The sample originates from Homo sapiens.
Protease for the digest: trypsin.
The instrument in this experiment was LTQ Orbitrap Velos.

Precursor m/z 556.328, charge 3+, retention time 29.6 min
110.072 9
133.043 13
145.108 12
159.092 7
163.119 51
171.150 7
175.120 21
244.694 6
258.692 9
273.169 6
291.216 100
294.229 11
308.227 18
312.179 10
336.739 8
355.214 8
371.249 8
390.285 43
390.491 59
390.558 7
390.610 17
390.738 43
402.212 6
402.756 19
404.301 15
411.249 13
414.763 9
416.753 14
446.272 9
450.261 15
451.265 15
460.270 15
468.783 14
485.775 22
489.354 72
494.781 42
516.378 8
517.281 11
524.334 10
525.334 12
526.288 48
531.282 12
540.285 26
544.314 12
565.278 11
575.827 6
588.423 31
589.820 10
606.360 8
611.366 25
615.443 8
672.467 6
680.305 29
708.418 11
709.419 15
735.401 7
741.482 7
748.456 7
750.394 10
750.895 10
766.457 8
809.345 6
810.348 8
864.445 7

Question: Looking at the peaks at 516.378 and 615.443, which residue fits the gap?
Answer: Peak-to-peak difference 99.065; matches valine (V), residue mass 99.068.

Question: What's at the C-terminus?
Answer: The residue is lysine (K).

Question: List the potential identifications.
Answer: (+144.10)-K(+144.10)VVGC(+57.02)SC(+57.02)VVVK(+144.10)
Reliability: high
Also possible: none close

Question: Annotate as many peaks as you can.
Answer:
imm. C(cam): 133.043
b2^2+: 258.692
y1: 291.216
b3^2+: 308.227
b4^2+: 336.739
y2: 390.285
b5^2+: 416.753
b6-H2O^2+: 451.265
b6^2+: 460.270
y3: 489.354
b2: 516.378
b7-H2O^2+: 531.282
b7^2+: 540.285
y4: 588.423
b8^2+: 589.820
b3: 615.443
b4: 672.467
y5: 748.456